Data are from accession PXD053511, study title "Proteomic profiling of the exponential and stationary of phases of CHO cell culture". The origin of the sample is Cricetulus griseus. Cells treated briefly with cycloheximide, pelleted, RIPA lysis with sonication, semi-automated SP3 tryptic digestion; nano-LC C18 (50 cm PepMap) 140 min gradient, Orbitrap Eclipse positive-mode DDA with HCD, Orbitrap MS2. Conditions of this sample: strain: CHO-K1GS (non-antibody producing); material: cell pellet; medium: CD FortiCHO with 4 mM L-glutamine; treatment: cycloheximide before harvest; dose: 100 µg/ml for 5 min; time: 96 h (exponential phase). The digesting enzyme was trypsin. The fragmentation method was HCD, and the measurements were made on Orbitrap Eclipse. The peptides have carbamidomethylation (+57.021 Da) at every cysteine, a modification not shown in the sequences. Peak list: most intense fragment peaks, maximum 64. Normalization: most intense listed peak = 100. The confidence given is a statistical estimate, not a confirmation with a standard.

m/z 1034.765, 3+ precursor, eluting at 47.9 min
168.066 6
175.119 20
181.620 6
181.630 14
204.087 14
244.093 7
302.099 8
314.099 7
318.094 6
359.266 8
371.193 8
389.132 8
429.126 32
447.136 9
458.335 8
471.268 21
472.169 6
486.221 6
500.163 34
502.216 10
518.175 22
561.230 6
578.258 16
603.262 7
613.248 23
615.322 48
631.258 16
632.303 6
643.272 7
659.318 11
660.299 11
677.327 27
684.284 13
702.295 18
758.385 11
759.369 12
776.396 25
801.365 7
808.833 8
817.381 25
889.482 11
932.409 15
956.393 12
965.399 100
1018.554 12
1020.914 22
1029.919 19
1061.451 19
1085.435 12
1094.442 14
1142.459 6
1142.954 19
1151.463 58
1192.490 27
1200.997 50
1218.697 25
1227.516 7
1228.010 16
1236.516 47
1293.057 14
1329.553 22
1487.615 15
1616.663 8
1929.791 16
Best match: ESDDALAVNEEPSEEGTHMEDSDGSPAQR 99%
Mods: none
Share of listed intensity explained: 77%
Cleavages seen: 18 of 28
Neutral mass: 3101.273 Da
Stretches of unproven order: E1-D4, P12-E14, G16-T17, S22-D23, G24-S25, P26-Q28
Interpreted peaks: 965.40 y(18)^2, 1151.46 y(21)^2, 1201.00 y(22)^2, 615.32 y(6), 1236.52 y(23)^2, 500.16 b(5)-H2O, 429.13 b(4)-H2O, 1192.49 y(11), 817.38 y(8), 613.25 b(6)-H2O, 1329.55 y(12), 1020.91 y(19)-H2O^2, 518.18 b(5), 471.27 y(4), 175.12 y(1), 1029.92 y(19)^2, 1061.45 y(10), 1142.95 y(21)-NH3^2, 702.30 b(7), 631.26 b(6), 1228.01 y(23)-NH3^2, 1929.79 y(18), 1487.62 y(14), 932.41 y(9), 1293.06 y(24)^2, 1094.44 y(20)^2, 684.28 b(7)-H2O, 1085.44 y(20)-H2O^2, 956.39 y(18)-H2O^2, 447.14 b(4), 371.19 int. DALA, 389.13 int. SDDA, 808.83 y(15)^2, 1616.66 y(15), 302.10 int. DDA, 314.10 b(3)-H2O, 1227.52 y(23)-H2O^2, 603.26 a(6), 244.09 int. NE, 801.37 b(8), 318.09 int. SDD, 1142.46 y(21)-H2O^2